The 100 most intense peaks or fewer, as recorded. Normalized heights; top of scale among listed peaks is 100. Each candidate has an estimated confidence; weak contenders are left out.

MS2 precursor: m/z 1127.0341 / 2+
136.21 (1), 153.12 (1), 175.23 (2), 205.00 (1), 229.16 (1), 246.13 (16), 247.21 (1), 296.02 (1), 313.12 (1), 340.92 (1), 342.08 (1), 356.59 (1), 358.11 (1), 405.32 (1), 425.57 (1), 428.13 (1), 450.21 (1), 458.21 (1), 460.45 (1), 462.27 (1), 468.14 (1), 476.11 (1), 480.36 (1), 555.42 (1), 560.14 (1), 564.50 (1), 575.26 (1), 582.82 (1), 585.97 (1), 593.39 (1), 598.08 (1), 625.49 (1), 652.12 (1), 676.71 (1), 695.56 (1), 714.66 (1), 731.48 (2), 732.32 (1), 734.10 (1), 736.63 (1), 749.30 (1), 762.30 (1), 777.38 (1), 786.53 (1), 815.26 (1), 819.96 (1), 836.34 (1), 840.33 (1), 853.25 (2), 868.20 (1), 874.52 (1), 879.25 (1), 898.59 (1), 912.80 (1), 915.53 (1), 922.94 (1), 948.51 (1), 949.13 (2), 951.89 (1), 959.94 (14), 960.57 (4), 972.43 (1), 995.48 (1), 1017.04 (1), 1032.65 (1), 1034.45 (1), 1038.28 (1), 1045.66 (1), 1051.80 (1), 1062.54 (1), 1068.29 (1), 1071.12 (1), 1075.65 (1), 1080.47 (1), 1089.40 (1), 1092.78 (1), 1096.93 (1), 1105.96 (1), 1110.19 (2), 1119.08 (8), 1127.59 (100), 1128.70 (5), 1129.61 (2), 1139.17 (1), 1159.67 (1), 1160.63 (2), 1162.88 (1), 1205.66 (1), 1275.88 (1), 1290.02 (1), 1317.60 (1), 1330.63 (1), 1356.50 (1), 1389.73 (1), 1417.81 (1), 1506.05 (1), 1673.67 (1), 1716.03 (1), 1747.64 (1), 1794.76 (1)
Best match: YGDNAPMAVIEFVDRDVDAR (prob. 0.99)
Mods: none
Elemental formula: C97H149N27O33S
Calculated monoisotopic mass: 2252.0532 Da
Protein match: Large ribosomal subunit protein bL17 (rplQ, A9W4R4)
Location: 104-123
Annotation:
175.23,y1 +R
246.13,y2 +A
460.45,y4 +VD
575.26,y5 +D
731.48,y6 +R
1092.78,y9 +FVD
959.94,y17^2
450.21,b4
749.30,b7 +APM
1032.65,b10 +AVI
229.16,y2-NH3
1075.65,y9-NH3
1716.03,y15-NH3
1389.73,b13-H2O

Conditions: The origin of the sample is Methylorubrum extorquens PA1. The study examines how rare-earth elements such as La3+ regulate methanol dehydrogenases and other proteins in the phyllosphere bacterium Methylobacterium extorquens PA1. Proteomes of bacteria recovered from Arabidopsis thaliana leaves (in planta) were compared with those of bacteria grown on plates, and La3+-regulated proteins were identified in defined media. Conditions of this sample: strain: PA1; material: bacterial cells. Enzyme: trypsin. Instrument: Orbitrap Fusion, HCD. Fragments were measured at unit resolution, so match them within 0.5 m/z.